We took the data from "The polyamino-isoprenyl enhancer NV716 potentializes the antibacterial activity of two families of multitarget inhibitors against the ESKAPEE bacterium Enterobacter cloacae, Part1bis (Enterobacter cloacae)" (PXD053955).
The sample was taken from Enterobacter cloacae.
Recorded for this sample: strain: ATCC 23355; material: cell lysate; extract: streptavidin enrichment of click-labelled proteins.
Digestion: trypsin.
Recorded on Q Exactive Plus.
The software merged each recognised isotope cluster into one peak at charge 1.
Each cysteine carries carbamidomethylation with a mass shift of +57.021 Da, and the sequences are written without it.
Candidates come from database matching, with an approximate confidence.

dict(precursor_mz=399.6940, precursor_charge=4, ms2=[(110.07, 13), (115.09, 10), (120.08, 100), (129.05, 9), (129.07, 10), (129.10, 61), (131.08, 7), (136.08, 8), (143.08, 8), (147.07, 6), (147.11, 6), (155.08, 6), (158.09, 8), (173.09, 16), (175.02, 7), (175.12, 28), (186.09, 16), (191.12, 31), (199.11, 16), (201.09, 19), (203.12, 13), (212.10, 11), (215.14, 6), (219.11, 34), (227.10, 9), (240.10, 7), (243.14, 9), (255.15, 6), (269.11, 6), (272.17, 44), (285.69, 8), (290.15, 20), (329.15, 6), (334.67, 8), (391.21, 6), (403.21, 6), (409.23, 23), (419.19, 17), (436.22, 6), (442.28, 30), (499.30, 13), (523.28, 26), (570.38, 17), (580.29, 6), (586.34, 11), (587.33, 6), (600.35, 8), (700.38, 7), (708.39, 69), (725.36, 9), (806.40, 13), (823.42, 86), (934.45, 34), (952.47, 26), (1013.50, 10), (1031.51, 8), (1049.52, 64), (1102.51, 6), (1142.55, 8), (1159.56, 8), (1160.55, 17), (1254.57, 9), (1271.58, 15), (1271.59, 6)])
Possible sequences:
- FAAEQPEN[Deamidated]GKNHPR (confidence 99%)
Modifications: deamidation on N8
Elemental formula: C68H102N22O23
Calculated monoisotopic mass: 1594.7488 Da
Residues the ladder does not order: F1-A2, G9-K10
Assigned peaks: 110.07 (immonium H), 115.09 (AA-CO internal), 120.08 (immonium F), 143.08 (AA internal), 158.09 (y1-NH3), 173.09 (AE-CO internal), 175.12 (y1), 191.12 (a2), 199.11 (PE-CO internal), 201.09 (AE internal), 219.11 (b2), 227.10 (PE internal), 255.15 (y2-NH3), 272.17 (y2), 290.15 (b3), 329.15 (AEQ internal), 409.23 (y3), 419.19 (b4), 523.28 (y4), 580.29 (y10-H2O++), 708.39 (y6), 806.40 (y7-NH3), 823.42 (y7), 934.45 (y8-H2O), 952.47 (y8), 1031.51 (y9-H2O), 1049.52 (y9), 1159.56 (y10-H2O), 1160.55 (y10-NH3)